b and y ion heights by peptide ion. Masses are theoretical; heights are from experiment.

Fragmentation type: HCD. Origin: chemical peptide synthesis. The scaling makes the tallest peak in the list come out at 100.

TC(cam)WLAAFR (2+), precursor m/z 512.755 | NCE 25
<peaks>
175.119,3.0 "y1"
262.086,59.0 "b2"
322.187,4.0 "y2"
382.216,2.0 "y6^2+"
393.224,11.0 "y3"
448.165,14.0 "b3"
462.231,14.0 "y7^2+"
464.262,36.0 "y4"
561.249,3.0 "b4"
577.346,40.0 "y5"
763.425,100.0 "y6"
923.456,2.0 "y7"
</peaks>

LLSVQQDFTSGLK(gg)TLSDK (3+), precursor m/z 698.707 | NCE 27
<peaks>
147.113,4.0 "y1"
227.175,41.0 "b2"
262.140,4.0 "y2"
314.207,12.0 "b3"
349.172,14.0 "y3"
403.224,2.0 "y6^2+"
413.276,1.0 "b4"
459.766,3.0 "y7^2+"
462.256,7.0 "y4"
488.277,4.0 "y8^2+"
531.793,6.0 "y9^2+"
541.334,2.0 "b5"
563.304,18.0 "y5"
582.317,5.0 "y10^2+"
655.851,4.0 "y11^2+"
713.365,5.0 "y12^2+"
766.409,2.0 "b13^2+"
777.394,16.0 "y13^2+"
784.420,5.0 "b7"
805.441,14.0 "y6"
841.423,29.0 "y14^2+"
890.957,15.0 "y15^2+"
918.525,4.0 "y7"
931.488,1.0 "b8"
934.473,100.0 "y16^2+"
975.547,13.0 "y8"
991.015,11.0 "y17^2+"
1062.579,17.0 "y9"
1163.627,14.0 "y10"
1176.589,1.0 "b11"
1310.695,6.0 "y11"
1425.722,8.0 "y12"
1553.781,5.0 "y13"
</peaks>

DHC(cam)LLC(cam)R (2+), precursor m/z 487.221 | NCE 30
<peaks>
175.119,8.0 "y1"
253.093,71.0 "b2"
335.150,8.0 "y2"
413.124,14.0 "b3"
429.707,36.0 "y6^2+"
448.234,16.0 "y3"
526.208,5.0 "b4"
561.318,30.0 "y4"
639.292,3.0 "b5"
721.348,100.0 "y5"
</peaks>